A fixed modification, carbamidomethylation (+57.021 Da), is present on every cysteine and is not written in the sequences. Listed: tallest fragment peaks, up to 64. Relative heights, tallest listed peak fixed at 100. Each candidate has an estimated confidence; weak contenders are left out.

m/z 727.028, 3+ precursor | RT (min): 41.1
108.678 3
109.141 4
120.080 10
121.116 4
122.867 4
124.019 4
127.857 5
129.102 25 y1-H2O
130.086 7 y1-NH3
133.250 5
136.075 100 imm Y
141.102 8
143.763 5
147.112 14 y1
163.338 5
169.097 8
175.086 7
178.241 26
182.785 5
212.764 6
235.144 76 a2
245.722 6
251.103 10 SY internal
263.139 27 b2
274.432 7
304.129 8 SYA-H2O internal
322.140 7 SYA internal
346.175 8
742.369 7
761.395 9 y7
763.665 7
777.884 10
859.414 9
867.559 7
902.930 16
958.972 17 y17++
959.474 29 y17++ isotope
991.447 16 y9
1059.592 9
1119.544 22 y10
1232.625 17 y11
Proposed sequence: YVLSYASYIKDDQAGGW(+15.99)VK [35%]
Observed mass: 2178.062 Da

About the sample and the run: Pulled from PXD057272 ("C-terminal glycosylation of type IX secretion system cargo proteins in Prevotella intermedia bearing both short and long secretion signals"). The sample was obtained from Prevotella intermedia ATCC 25611 = DSM 20706. The protein sample was treated with trypsin for digestion. Instrument of acquisition: Orbitrap Fusion Lumos.